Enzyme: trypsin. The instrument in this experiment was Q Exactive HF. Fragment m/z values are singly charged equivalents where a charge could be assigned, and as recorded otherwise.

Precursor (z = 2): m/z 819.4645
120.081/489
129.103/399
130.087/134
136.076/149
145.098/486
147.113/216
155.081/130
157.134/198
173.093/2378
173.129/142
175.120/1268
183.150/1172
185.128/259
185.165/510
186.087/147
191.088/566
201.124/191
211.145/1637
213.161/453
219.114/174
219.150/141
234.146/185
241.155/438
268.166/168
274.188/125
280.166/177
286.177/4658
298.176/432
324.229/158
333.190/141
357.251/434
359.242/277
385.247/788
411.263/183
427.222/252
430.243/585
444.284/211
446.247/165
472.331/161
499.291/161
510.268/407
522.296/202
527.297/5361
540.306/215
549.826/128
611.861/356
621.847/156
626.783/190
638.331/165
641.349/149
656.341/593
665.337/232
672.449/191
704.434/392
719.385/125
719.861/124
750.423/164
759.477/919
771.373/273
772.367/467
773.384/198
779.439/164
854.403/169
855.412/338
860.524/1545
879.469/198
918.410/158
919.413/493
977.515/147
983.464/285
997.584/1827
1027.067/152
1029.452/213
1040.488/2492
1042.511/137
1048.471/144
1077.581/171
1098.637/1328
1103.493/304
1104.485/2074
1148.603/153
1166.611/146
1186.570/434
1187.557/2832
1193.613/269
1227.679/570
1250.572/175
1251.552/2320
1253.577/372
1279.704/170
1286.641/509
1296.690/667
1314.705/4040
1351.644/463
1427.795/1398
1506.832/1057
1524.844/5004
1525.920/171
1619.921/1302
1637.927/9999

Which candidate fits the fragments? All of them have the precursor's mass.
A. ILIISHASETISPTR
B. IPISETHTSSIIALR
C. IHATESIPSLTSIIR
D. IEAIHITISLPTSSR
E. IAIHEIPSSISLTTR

B, that is, IPISETHTSSIIALR. Totals of matched b and y ions: 2 for A, 22 for B, 2 for C, 2 for D and 3 for E.

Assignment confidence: 0.99
Annotated peaks: 175.120 is y1; 359.242 is y3; 472.331 is y4; 672.449 is y6; 759.477 is y7; 860.524 is y8; 997.584 is y9; 499.291 is y9++; 1098.637 is y10; 549.826 is y10++; 1227.679 is y11; 1314.705 is y12; 1427.795 is y13; 1524.844 is y14; 211.145 is b2; 324.229 is b3; 411.263 is b4; 540.306 is b5; 641.349 is b6; 879.469 is b8; 1166.611 is b11; 1279.704 is b12; 1296.690 is y12-H2O; 1506.832 is y14-H2O; 522.296 is b5-H2O; 1148.603 is b11-H2O; 183.150 is a2; 1637.927 is prec; 280.166 is int(PIS-H2O); 298.176 is int(PIS); 385.247 is int(SIIA); 427.222 is int(PISE)